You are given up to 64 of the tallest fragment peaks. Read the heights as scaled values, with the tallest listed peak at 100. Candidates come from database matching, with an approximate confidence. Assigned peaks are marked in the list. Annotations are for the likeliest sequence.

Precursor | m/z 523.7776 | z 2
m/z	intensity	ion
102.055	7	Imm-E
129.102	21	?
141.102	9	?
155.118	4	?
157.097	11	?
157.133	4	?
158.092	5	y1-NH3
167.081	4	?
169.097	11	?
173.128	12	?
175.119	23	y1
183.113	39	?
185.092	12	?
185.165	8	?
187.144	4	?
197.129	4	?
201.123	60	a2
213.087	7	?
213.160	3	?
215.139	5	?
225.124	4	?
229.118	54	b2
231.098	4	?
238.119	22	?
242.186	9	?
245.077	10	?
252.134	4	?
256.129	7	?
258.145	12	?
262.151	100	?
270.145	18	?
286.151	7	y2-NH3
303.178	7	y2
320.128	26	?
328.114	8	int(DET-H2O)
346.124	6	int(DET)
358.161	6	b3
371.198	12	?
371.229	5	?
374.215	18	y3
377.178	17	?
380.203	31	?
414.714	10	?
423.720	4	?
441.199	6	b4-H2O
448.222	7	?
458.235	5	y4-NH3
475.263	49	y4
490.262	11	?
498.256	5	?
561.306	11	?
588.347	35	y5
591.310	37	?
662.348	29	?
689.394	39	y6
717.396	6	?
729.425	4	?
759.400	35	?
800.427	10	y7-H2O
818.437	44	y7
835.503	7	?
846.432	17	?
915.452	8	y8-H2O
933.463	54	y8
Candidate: LDETLTAQR
Confidence in the match: 99%
Modified residues: none; Chemical formula: C43H75N13O17; Theoretical neutral mass: 1045.5404 Da; Error: +0.2 ppm; Intensity explained: 42%; Cleavages seen: 8 of 8; From protein: Sucrose synthase (SBSS2, Q6SJP5); Location: 15-23; Organism: Beta vulgaris; Precursor neutral mass: 1045.541 Da; Stretches of unproven order: none

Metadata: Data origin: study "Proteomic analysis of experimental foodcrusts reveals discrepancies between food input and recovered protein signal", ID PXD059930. Digested with trypsin. How were the spectra acquired? On Orbitrap Fusion, using HCD.